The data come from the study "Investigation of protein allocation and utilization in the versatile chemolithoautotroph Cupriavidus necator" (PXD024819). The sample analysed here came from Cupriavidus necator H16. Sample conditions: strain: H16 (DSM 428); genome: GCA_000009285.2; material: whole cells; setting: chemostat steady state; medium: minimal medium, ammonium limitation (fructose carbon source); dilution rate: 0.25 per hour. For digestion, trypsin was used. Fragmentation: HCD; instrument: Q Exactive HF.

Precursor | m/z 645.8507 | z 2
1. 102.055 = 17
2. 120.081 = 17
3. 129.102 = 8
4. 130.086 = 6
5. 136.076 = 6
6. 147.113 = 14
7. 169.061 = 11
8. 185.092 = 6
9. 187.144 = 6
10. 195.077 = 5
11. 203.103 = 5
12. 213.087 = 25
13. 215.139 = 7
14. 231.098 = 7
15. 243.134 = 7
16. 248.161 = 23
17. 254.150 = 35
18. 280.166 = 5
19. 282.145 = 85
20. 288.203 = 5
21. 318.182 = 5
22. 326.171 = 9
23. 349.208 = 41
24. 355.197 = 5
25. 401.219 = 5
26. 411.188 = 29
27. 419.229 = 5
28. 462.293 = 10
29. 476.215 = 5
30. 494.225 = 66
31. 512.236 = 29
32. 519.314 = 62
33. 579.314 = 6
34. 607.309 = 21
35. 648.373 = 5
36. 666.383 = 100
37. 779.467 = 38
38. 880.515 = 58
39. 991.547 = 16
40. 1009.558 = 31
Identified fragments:
147.113  y1+
248.161  y2+
349.208  y3+
462.293  y4+
519.314  y5+
666.383  y6+
779.467  y7+
880.515  y8+
1009.558  y9+
169.061  b2+
282.145  b3+
411.188  b4+
512.236  b5+
129.102  y1-H2O+
130.086  y1-NH3+
648.373  y6-H2O+
991.547  y9-H2O+
494.225  b5-H2O+
607.309  b6-H2O+
254.150  a3+
185.092  internal TT-H2O
187.144  internal TL-CO
203.103  internal TT
213.087  internal ET-H2O
215.139  internal TL
231.098  internal ET
243.134  internal LE
318.182  internal LFG
419.229  internal TLFG
102.055  immonium E
120.081  immonium F
Best candidate: AN(-nh3)LETLFGLTTK - 70%; something else - 30%
Observed mass: 1289.687 Da